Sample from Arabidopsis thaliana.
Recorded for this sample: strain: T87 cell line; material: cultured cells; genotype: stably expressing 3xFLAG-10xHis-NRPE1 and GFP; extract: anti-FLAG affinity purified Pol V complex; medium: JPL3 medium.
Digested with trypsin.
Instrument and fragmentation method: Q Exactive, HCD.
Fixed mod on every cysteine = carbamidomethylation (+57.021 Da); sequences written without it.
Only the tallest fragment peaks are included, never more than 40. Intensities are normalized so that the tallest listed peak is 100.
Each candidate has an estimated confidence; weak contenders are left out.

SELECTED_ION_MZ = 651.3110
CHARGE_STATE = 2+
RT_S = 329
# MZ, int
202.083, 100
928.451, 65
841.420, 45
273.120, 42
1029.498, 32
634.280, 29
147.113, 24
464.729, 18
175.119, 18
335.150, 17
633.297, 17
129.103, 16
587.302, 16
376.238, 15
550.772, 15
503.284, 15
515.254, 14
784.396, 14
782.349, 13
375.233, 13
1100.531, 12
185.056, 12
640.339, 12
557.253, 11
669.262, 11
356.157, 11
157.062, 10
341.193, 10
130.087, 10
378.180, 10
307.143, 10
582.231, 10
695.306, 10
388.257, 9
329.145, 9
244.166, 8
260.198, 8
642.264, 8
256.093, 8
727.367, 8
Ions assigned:
  147.113 y1 +K
  260.198 y2 +I
  388.257 y3 +Q
  503.284 y4 +D
  640.339 y5 +H
  784.396 y7 +GS
  841.420 y8 +G
  928.451 y9 +S
  464.729 y9^2
  1029.498 y10 +T
  515.254 y10^2
  1100.531 y11 +A
  550.772 y11^2
  202.083 b2 +SN
  273.120 b3 +A
  129.103 y1-H2O
  130.087 y1-NH3
  185.056 b2-NH3
  256.093 b3-NH3
  356.157 b4-H2O
Candidate peptides: {"SNATSGGSHDQIK": "very strong, 99%"}
PTMs: none
Protein match: Importin subunit alpha-1 (IMPA1, Q96321)
Protein's organism: Arabidopsis thaliana
Measured neutral mass: 1300.607 Da
Cleavage: one end was not made by the enzyme